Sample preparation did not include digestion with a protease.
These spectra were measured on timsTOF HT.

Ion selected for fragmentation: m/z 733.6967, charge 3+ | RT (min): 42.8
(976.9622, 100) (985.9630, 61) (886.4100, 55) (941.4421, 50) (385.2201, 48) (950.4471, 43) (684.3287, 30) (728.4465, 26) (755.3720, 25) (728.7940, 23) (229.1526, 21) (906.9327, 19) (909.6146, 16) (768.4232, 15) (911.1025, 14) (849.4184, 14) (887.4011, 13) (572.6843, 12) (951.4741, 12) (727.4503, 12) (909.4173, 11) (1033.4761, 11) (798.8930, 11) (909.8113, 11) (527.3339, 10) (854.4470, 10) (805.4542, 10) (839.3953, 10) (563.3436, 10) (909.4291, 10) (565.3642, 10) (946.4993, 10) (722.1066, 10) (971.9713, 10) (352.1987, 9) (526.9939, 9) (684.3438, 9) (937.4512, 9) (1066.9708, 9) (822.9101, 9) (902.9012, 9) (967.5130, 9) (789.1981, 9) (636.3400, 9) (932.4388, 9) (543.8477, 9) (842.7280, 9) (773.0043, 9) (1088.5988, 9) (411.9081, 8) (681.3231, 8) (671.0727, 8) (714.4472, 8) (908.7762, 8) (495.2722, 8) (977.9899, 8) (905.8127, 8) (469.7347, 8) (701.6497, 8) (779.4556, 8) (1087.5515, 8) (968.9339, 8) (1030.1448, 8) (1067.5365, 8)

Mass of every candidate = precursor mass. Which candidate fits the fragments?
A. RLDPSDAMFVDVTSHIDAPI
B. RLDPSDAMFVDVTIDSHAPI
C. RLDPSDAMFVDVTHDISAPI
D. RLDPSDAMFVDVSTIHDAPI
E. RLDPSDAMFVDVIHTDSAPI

E

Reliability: 0.99
Assigned peaks: y2 at 229.1526; internal-IHT at 352.1987; b3 at 385.2201; b6 at 684.3287; b7 at 755.3720; b14(2+) at 798.8930; b15(2+) at 849.4184; b8 at 886.4100; b16(2+) at 906.9327; b17-H2O(2+) at 941.4421; b17(2+) at 950.4471; b18-H2O(2+) at 976.9622; b18(2+) at 985.9630; b9 at 1033.4761; y10 at 1067.5365